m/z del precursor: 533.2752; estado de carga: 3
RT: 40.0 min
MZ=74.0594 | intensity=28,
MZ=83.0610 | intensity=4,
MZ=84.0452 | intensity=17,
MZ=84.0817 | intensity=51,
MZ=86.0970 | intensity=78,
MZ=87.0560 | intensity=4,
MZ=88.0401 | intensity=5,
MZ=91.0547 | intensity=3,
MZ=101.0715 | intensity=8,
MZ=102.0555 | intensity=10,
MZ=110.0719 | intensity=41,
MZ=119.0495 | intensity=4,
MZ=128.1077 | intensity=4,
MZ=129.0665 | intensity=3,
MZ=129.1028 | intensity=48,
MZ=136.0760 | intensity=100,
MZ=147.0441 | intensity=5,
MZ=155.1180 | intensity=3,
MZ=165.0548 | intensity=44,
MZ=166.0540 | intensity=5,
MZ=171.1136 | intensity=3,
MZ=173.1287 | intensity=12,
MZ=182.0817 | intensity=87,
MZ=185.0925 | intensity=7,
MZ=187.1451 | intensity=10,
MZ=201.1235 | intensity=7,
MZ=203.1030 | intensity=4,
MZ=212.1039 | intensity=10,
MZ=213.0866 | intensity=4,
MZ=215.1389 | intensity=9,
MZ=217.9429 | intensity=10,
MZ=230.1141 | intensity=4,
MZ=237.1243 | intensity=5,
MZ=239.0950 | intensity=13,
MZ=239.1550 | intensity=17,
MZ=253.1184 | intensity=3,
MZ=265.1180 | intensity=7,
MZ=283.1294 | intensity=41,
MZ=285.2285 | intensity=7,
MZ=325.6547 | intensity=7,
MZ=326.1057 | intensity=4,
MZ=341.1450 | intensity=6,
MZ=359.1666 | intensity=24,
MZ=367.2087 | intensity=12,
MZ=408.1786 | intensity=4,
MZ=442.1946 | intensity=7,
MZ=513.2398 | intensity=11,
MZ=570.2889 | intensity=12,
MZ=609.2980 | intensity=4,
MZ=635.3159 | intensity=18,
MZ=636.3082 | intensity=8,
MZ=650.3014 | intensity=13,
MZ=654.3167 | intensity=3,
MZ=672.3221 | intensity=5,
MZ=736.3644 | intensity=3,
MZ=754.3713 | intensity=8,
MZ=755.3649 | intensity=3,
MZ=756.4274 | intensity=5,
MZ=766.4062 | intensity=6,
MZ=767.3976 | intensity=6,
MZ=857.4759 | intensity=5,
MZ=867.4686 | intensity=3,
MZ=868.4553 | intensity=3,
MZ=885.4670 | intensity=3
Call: KQLKDCQQLAM(+15.99)LY (90%)
Modifications: oxidation on M11
Elemental formula: C69H116N18O21S2
Precursor mass error: +2.1 ppm
Source protein: Dynein axonemal heavy chain 1 (DNAH1, Q9P2D7)
Residues: 984-996
Species: Homo sapiens
Residues whose order the peaks leave open: K1-Q7, Q8-L9, M11-L12
Ion assignments:
MZ=74.0594 | intensity=28 | ann=?,
MZ=83.0610 | intensity=4 | ann=?,
MZ=84.0452 | intensity=17 | ann=Imm-Q-17,
MZ=84.0817 | intensity=51 | ann=Imm-K-17,
MZ=86.0970 | intensity=78 | ann=Imm-L/I,
MZ=87.0560 | intensity=4 | ann=?,
MZ=88.0401 | intensity=5 | ann=Imm-D,
MZ=91.0547 | intensity=3 | ann=?,
MZ=101.0715 | intensity=8 | ann=Imm-Q,
MZ=102.0555 | intensity=10 | ann=?,
MZ=110.0719 | intensity=41 | ann=?,
MZ=119.0495 | intensity=4 | ann=?,
MZ=128.1077 | intensity=4 | ann=?,
MZ=129.0665 | intensity=3 | ann=?,
MZ=129.1028 | intensity=48 | ann=?,
MZ=136.0760 | intensity=100 | ann=Imm-Y,
MZ=147.0441 | intensity=5 | ann=?,
MZ=155.1180 | intensity=3 | ann=?,
MZ=165.0548 | intensity=44 | ann=?,
MZ=166.0540 | intensity=5 | ann=?,
MZ=171.1136 | intensity=3 | ann=?,
MZ=173.1287 | intensity=12 | ann=?,
MZ=182.0817 | intensity=87 | ann=y1,
MZ=185.0925 | intensity=7 | ann=?,
MZ=187.1451 | intensity=10 | ann=?,
MZ=201.1235 | intensity=7 | ann=?,
MZ=203.1030 | intensity=4 | ann=?,
MZ=212.1039 | intensity=10 | ann=?,
MZ=213.0866 | intensity=4 | ann=?,
MZ=215.1389 | intensity=9 | ann=?,
MZ=217.9429 | intensity=10 | ann=?,
MZ=230.1141 | intensity=4 | ann=?,
MZ=237.1243 | intensity=5 | ann=?,
MZ=239.0950 | intensity=13 | ann=?,
MZ=239.1550 | intensity=17 | ann=b2-18,
MZ=253.1184 | intensity=3 | ann=?,
MZ=265.1180 | intensity=7 | ann=?,
MZ=283.1294 | intensity=41 | ann=?,
MZ=285.2285 | intensity=7 | ann=?,
MZ=325.6547 | intensity=7 | ann=?,
MZ=326.1057 | intensity=4 | ann=?,
MZ=341.1450 | intensity=6 | ann=?,
MZ=359.1666 | intensity=24 | ann=?,
MZ=367.2087 | intensity=12 | ann=?,
MZ=408.1786 | intensity=4 | ann=?,
MZ=442.1946 | intensity=7 | ann=y3,
MZ=513.2398 | intensity=11 | ann=y4,
MZ=570.2889 | intensity=12 | ann=b10-17(2+),
MZ=609.2980 | intensity=4 | ann=?,
MZ=635.3159 | intensity=18 | ann=?,
MZ=636.3082 | intensity=8 | ann=?,
MZ=650.3014 | intensity=13 | ann=?,
MZ=654.3167 | intensity=3 | ann=?,
MZ=672.3221 | intensity=5 | ann=?,
MZ=736.3644 | intensity=3 | ann=?,
MZ=754.3713 | intensity=8 | ann=y6,
MZ=755.3649 | intensity=3 | ann=?,
MZ=756.4274 | intensity=5 | ann=?,
MZ=766.4062 | intensity=6 | ann=?,
MZ=767.3976 | intensity=6 | ann=?,
MZ=857.4759 | intensity=5 | ann=?,
MZ=867.4686 | intensity=3 | ann=?,
MZ=868.4553 | intensity=3 | ann=?,
MZ=885.4670 | intensity=3 | ann=?

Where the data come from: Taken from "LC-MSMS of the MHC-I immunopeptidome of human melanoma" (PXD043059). The analysed material came from Homo sapiens. Experimental condition: extract: MHC class I immunoprecipitated peptides. The workflow contained no protease digestion step. Run on orbitrap.